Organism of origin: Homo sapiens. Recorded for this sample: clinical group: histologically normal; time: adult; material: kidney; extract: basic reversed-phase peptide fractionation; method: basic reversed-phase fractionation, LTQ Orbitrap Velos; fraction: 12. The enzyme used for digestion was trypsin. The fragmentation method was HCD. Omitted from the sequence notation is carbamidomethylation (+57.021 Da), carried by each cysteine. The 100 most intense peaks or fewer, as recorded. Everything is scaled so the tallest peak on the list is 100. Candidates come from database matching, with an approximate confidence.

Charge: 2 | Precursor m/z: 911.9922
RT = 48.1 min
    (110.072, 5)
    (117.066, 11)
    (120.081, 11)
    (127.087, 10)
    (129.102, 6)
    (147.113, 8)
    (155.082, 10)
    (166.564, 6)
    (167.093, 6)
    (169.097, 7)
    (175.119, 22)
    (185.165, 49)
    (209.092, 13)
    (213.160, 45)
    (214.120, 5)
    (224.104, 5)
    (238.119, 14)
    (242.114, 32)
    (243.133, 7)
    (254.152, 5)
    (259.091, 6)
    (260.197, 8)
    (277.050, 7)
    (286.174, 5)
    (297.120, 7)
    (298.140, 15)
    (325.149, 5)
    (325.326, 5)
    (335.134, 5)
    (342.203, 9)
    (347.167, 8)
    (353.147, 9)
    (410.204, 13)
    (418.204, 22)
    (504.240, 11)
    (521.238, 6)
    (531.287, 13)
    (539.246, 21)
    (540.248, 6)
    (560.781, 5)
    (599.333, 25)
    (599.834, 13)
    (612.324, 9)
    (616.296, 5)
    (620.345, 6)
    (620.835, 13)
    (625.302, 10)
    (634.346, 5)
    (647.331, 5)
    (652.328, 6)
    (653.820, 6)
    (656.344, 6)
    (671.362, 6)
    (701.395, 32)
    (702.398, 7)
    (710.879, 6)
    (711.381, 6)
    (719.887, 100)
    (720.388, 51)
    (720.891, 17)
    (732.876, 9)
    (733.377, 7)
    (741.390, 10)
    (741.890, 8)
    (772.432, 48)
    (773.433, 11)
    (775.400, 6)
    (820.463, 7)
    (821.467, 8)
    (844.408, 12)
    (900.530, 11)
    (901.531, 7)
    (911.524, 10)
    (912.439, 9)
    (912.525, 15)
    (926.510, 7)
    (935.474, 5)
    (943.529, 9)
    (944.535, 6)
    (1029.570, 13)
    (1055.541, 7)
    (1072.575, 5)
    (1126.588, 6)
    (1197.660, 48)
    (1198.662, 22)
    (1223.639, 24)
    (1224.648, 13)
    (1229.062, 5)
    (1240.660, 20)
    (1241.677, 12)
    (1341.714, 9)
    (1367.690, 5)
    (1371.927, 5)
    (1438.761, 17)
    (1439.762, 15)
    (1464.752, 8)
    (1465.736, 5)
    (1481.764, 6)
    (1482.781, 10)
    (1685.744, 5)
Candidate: (carb)-LVEPGSPAEKAGLLAGDR
Match confidence: 90%
Lower-ranked matches: LVEPGSPAEK(carb)AGLLAGDR (10%)
Molecular formula: C78H131N23O27 | Calculated monoisotopic mass: 1821.9585 Da | Error: +6.2 ppm | Intensity explained: 50% | Protein match: Na(+)/H(+) exchange regulatory cofactor NHE-RF1 (NHERF1, O14745) | Measured neutral mass: 1821.970 Da
Ion assignments (top candidate):
mz,ion
175.119,y1 +R
347.167,y3 +GD
418.204,y4 +A
531.287,y5 +L
701.395,y7 +GL
772.432,y8 +A
900.530,y9 +K
1029.570,y10 +E
1197.660,y12 +PA
599.333,y12²⁺
1341.714,y14 +GS
671.362,y14²⁺
1438.761,y15 +P
719.887,y15²⁺
710.879,y15-H2O²⁺
775.400,y16-H2O²⁺
129.102,a1
224.104,PGS-H2O internal
242.114,PGS internal
298.140,PAE internal
410.204,PGSPA internal
539.246,PGSPAE internal
540.248,PGSPAE internal isotope
599.834,y12²⁺ isotope
702.398,y7 isotope
711.381,y15-H2O²⁺ isotope
720.388,y15²⁺ isotope
720.891,y15²⁺ 2nd isotope
773.433,y8 isotope
901.531,y9 isotope
1198.662,y12 isotope
1439.762,y15 isotope